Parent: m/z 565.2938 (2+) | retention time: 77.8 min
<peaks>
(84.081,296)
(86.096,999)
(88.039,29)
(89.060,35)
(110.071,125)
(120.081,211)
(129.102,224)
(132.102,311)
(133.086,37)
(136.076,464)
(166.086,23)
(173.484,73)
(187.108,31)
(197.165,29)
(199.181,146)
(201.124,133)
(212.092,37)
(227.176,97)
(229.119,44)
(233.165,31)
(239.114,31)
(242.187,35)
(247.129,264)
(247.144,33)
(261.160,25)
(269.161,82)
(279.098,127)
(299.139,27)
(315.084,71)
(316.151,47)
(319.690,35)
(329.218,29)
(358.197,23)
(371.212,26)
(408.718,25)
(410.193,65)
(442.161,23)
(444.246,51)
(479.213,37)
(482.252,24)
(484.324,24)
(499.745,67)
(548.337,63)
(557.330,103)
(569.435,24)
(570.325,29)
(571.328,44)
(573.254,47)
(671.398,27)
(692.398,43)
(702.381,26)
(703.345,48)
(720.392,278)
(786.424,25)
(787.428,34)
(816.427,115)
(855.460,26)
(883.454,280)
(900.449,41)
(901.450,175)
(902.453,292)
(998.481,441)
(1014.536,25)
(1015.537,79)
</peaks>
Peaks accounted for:
132.102: y1
247.129: y2
410.193: y3
573.254: y4
242.187: b2
329.218: b3
444.246: b4
557.330: b5
720.392: b6
883.454: b7
998.481: b8
499.745: b8²⁺
229.119: y2-H2O
702.381: b6-H2O
692.398: a6
855.460: a7
201.124: int. LS
279.098: int. YD
316.151: int. LSD
442.161: int. YYD
479.213: int. SDLY
84.081: imm(K-NH3)
86.096: imm(L/I)
88.039: imm(D)
136.076: imm(Y)
Candidate sequences:
- KLSDLYYDI (0.99)
Modified residues: none | Formula: C53H80N10O17 | Precursor mass error: +2.4 ppm | Matched intensity: 63% | Cleavages seen: 7 of 8 | From protein: Dedicator of cytokinesis protein 10 (DOCK10, Q96BY6) | Residues: 1848-1856 | Protein's organism: Homo sapiens | Measured neutral mass: 1128.573 Da | Residues whose order the peaks leave open: K1-L2

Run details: The analysed material came from Homo sapiens. Conditions of this sample: run type: fraction series; strain: SK-N-MC expressing HLA-A*02:01; material: cells; health: Ewing sarcoma; treatment: interferon gamma; dose: 100 IU/mL; time: 24 h; extract: HLA class I peptides (bb7.2 immunoprecipitation); fraction: 5. Enzyme: none (no digestion step). MS/MS on Orbitrap Fusion, fragmentation by HCD.